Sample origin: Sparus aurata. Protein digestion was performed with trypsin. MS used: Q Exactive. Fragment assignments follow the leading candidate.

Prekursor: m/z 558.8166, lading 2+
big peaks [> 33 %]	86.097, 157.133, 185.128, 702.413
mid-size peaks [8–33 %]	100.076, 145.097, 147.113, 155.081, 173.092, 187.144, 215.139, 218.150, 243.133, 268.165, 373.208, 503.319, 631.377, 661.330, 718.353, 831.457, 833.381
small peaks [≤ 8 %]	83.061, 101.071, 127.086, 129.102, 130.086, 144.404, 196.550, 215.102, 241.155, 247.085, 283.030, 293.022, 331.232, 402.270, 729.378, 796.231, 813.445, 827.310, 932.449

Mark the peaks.
147.113 (y1); 218.150 (y2); 331.232 (y3); 402.270 (y4); 503.319 (y5); 631.377 (y6); 702.413 (y7); 831.457 (y8); 173.092 (b2); 129.102 (y1-18); 130.086 (y1-17); 813.445 (y8-18); 155.081 (b2-18); 268.165 (b3-18); 145.097 (a2); 187.144 (int. TL-28); 215.139 (int. TL); 243.133 (int. LE); 86.097 (imm L/I); 101.071 (imm Q)

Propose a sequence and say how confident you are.
ATLEAQTALAK
Assignment confidence: near certain, 99%
Likely co-fragmented peptide: ALVDGPC[Carbamidomethyl]TGVK (2+), giving 185.128 (b2); 661.330 (y6); 718.353 (y7); 833.381 (y8); 932.449 (y9)